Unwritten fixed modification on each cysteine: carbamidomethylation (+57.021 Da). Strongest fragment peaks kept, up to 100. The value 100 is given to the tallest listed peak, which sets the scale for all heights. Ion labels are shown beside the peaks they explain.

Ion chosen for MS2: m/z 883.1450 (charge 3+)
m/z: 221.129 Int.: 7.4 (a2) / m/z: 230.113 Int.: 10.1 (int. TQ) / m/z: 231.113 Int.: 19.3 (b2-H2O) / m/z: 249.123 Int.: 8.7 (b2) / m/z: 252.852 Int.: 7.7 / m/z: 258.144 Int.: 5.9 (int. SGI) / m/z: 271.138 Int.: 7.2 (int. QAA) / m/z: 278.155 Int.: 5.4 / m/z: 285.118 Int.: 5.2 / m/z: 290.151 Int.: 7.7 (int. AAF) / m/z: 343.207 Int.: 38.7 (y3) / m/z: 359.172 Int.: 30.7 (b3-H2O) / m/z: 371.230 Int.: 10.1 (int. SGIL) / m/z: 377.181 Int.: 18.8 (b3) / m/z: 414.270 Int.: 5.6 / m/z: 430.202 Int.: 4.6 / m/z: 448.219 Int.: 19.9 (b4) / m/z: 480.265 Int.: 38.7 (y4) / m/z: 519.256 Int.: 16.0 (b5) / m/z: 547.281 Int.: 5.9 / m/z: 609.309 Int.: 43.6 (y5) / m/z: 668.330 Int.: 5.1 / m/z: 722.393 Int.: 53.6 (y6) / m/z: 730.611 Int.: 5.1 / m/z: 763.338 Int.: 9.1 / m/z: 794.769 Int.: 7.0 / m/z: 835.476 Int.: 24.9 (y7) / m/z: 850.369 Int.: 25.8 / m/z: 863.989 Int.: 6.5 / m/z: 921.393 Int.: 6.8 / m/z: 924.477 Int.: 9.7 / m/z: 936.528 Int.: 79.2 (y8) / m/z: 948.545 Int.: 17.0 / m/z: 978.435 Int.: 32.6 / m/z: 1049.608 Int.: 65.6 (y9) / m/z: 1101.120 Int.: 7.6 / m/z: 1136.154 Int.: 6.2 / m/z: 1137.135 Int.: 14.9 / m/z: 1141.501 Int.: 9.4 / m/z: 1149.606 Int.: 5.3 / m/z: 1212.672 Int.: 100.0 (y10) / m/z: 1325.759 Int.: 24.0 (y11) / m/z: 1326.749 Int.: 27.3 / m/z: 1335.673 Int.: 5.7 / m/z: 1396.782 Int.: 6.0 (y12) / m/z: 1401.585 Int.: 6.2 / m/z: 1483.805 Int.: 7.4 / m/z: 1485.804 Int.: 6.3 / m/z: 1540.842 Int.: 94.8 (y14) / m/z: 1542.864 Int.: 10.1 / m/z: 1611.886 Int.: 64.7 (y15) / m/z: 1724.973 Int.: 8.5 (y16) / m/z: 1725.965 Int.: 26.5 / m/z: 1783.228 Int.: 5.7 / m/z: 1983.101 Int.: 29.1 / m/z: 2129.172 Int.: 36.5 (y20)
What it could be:
1) FTQAAFSGILAGSALYITLIEHPAR - 0.99
Formula: C123H191N31O34
Mass error: -1.4 ppm
Neutral mass: 2646.413 Da

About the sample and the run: The material is from Nematostella vectensis. The proteins were cleaved with trypsin. Instrument used: Q Exactive. Note that fragments of known charge are reported as if singly charged.